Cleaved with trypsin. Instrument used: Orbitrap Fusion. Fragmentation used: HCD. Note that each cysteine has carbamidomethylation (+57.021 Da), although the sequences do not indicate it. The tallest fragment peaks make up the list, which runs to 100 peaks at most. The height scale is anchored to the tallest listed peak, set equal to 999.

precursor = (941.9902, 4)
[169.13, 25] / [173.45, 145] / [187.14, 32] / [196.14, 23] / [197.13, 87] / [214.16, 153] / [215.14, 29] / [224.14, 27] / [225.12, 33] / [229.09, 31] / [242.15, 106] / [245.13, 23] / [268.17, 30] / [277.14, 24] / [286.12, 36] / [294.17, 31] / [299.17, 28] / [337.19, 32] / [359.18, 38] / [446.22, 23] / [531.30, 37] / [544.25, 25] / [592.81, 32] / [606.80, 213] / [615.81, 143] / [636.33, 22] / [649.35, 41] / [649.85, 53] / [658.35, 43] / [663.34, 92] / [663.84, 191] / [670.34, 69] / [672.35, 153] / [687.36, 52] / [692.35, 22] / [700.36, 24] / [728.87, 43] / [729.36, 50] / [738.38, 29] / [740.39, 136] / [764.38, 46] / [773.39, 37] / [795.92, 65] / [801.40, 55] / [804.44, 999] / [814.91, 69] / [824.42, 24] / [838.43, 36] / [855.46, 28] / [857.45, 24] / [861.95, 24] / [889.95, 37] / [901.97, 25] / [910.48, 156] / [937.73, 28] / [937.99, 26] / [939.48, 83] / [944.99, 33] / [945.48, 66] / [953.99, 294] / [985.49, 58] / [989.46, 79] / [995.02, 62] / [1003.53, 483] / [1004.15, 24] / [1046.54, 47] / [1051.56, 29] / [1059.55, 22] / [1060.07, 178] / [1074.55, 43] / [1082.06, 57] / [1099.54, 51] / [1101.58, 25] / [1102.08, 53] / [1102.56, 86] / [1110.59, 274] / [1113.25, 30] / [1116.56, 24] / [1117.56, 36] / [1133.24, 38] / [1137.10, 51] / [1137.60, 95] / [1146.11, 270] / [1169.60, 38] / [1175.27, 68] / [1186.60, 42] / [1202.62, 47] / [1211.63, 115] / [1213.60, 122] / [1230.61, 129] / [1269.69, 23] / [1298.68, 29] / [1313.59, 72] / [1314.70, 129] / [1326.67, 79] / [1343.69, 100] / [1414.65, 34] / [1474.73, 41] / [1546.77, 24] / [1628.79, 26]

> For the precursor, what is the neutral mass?
Taking the proton mass 1.00728 off the m/z and then multiplying by 4 gives 3763.932 Da.

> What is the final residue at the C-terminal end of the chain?
K = lysine.

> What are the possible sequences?
QLGMTRPAFGGNLMATIVSPDHRPQMATVRPGVMK
P(correct): 0.99

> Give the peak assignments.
{"187.14": "internal-TI-CO", "197.13": "internal-TI-H2O", "214.16": "a2", "215.14": "internal-TI", "224.14": "b2-H2O", "225.12": "b2-NH3", "229.09": "internal-GGN", "242.15": "b2", "245.13": "internal-LM", "294.17": "internal-HR", "299.17": "b3", "359.18": "internal-NLM", "446.22": "internal-GMTR", "531.30": "y5", "544.25": "internal-PAFGGN", "606.80": "b12-H2O²⁺", "615.81": "b12²⁺", "636.33": "y17³⁺", "649.35": "y12-NH3²⁺", "649.85": "y12-NH3²⁺ 13C", "663.34": "b13-H2O²⁺", "663.84": "b13-NH3²⁺", "670.34": "b6-NH3", "672.35": "b13²⁺", "687.36": "b6", "728.87": "b14-H2O²⁺", "729.36": "b14-NH3²⁺", "764.38": "b15-H2O²⁺", "773.39": "b15²⁺", "795.92": "y14-NH3²⁺", "804.44": "y14²⁺", "814.91": "b16-H2O²⁺", "838.43": "b8-NH3", "855.46": "b8", "861.95": "y15²⁺", "901.97": "y16-NH3²⁺", "910.48": "y16²⁺", "937.73": "parent-NH3⁴⁺", "937.99": "parent-NH3⁴⁺ 13C", "944.99": "y17-H2O²⁺", "945.48": "y17-NH3²⁺", "953.99": "y17²⁺", "985.49": "b9-NH3", "995.02": "y18-NH3²⁺", "1003.53": "y18²⁺", "1051.56": "y19-NH3²⁺", "1059.55": "b10", "1060.07": "y19²⁺", "1099.54": "b11-NH3", "1101.58": "y20-H2O²⁺", "1102.08": "y20-NH3²⁺", "1110.59": "y20²⁺", "1116.56": "b11", "1137.10": "y21-H2O²⁺", "1137.60": "y21-NH3²⁺", "1146.11": "y21²⁺", "1175.27": "y33³⁺", "1202.62": "y22-H2O²⁺", "1211.63": "y22²⁺", "1230.61": "b12", "1314.70": "y12", "1326.67": "b13-NH3", "1343.69": "b13", "1474.73": "b14", "1628.79": "b16-H2O"}

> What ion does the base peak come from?
The peak at m/z 804.44 is the ion y14²⁺, which here means the last 14 residues (HRPQMATVRPGVMK), charge 2+.